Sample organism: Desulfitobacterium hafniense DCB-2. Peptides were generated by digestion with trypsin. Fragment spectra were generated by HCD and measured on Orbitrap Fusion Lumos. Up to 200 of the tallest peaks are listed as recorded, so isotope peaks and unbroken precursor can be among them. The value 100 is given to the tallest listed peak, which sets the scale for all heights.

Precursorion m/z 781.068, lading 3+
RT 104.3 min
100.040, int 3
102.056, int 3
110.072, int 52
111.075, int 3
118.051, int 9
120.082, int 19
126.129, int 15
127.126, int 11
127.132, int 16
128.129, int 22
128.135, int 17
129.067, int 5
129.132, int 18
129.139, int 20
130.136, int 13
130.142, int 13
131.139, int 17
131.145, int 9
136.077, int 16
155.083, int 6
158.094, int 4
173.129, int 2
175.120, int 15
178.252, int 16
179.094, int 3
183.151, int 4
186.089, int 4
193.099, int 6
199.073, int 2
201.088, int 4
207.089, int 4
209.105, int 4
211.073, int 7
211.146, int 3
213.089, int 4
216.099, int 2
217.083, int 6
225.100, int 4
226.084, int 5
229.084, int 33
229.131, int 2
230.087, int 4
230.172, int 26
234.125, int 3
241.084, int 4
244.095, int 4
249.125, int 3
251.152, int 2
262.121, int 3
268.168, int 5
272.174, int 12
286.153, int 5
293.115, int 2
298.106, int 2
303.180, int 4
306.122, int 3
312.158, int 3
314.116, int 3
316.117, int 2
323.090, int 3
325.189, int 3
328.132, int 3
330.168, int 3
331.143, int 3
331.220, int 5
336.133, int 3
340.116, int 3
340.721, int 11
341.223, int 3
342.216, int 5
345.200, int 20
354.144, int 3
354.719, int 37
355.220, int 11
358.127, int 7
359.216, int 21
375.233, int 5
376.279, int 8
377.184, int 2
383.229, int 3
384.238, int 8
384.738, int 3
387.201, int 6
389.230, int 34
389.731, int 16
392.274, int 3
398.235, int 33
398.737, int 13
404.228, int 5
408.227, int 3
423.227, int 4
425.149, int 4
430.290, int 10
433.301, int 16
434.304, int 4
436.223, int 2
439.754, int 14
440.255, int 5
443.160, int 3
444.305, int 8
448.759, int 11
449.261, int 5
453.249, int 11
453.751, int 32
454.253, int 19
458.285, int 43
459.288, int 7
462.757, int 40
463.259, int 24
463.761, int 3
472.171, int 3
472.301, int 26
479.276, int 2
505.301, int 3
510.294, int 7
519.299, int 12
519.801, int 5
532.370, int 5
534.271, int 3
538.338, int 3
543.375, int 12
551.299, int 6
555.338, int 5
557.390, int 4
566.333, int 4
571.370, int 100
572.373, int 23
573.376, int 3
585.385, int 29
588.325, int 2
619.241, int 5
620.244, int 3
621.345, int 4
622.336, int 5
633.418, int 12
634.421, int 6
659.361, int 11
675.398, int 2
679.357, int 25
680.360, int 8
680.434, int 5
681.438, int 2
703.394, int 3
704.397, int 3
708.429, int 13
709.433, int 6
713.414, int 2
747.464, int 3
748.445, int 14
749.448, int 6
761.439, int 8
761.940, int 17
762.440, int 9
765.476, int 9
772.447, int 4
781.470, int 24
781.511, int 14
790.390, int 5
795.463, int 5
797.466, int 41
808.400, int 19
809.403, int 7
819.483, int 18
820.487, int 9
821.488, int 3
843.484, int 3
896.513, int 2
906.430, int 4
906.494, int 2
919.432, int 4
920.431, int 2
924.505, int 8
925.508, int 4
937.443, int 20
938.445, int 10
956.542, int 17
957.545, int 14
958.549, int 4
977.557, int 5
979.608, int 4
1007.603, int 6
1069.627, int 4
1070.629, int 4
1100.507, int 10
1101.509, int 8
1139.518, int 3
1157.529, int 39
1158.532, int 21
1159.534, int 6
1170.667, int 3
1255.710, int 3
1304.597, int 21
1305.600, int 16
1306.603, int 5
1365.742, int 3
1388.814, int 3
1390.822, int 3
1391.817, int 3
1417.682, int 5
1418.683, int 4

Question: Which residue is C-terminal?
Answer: Arginine, i.e. R.

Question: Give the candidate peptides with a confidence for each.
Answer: [TMT6plex]-DLLHSELFGYEEGAFTGAR (99%)

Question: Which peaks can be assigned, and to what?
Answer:
* 102.056 = E immonium
* 110.072 = H immonium
* 111.075 = H immonium M+1
* 120.082 = F immonium
* 126.129 = reporter ion
* 127.126 = reporter ion
* 127.132 = reporter ion
* 128.129 = reporter ion
* 128.135 = reporter ion
* 129.067 = int GA
* 129.132 = reporter ion
* 129.139 = reporter ion
* 130.136 = reporter ion
* 130.142 = reporter ion
* 131.139 = reporter ion
* 131.145 = reporter ion
* 136.077 = Y immonium
* 158.094 = y1-NH3
* 175.120 = y1
* 199.073 = int SE-H2O
* 207.089 = int HS-H2O
* 217.083 = int SE
* 225.100 = int HS
* 229.131 = y2-NH3
* 230.172 = intact tag
* 249.125 = int FT
* 251.152 = int LH
* 286.153 = y3-NH3
* 293.115 = int YE
* 298.106 = int EEG-H2O
* 303.180 = y3
* 312.158 = int SEL-H2O
* 316.117 = int EEG
* 330.168 = int SEL
* 336.133 = int HSE-H2O
* 345.200 = b1
* 354.144 = int HSE
* 354.719 = b4++
* 355.220 = b4++ M+1
* 377.184 = int GAFT
* 387.201 = y4-NH3
* 389.230 = b5-H2O++
* 389.731 = b5-H2O++ M+1
* 398.235 = b5++
* 398.737 = b5++ M+1
* 404.228 = y4
* 430.290 = a2
* 453.751 = b6-H2O++
* 454.253 = b6-H2O++ M+1
* 458.285 = b2
* 459.288 = b2 M+1
* 462.757 = b6++
* 463.259 = b6++ M+1
* 463.761 = b6++ M+2
* 510.294 = b7-H2O++
* 519.299 = b7++
* 519.801 = b7++ M+1
* 534.271 = y5-NH3
* 543.375 = a3
* 551.299 = y5
* 571.370 = b3
* 572.373 = b3 M+1
* 573.376 = b3 M+2
* 621.345 = b9++
* 622.336 = y6
* 679.357 = y7
* 680.360 = y7 M+1
* 680.434 = a4
* 681.438 = a4 M+1
* 708.429 = b4
* 709.433 = b4 M+1
* 790.390 = y8-H2O
* 795.463 = b5
* 808.400 = y8
* 809.403 = y8 M+1
* 896.513 = a6
* 906.494 = b6-H2O
* 919.432 = y9-H2O
* 920.431 = y9-H2O M+1
* 924.505 = b6
* 925.508 = b6 M+1
* 937.443 = y9
* 938.445 = y9 M+1
* 1100.507 = y10
* 1101.509 = y10 M+1
* 1139.518 = y11-H2O
* 1157.529 = y11
* 1158.532 = y11 M+1
* 1159.534 = y11 M+2
* 1304.597 = y12
* 1305.600 = y12 M+1
* 1306.603 = y12 M+2
* 1417.682 = y13
* 1418.683 = y13 M+1

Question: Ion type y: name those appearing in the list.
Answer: y1, y3, y4, y5, y6, y7, y8, y9, y10, y11, y12 and y13.

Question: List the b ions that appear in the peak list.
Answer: b1, b2, b3, b4, b5, b6, b7 and b9.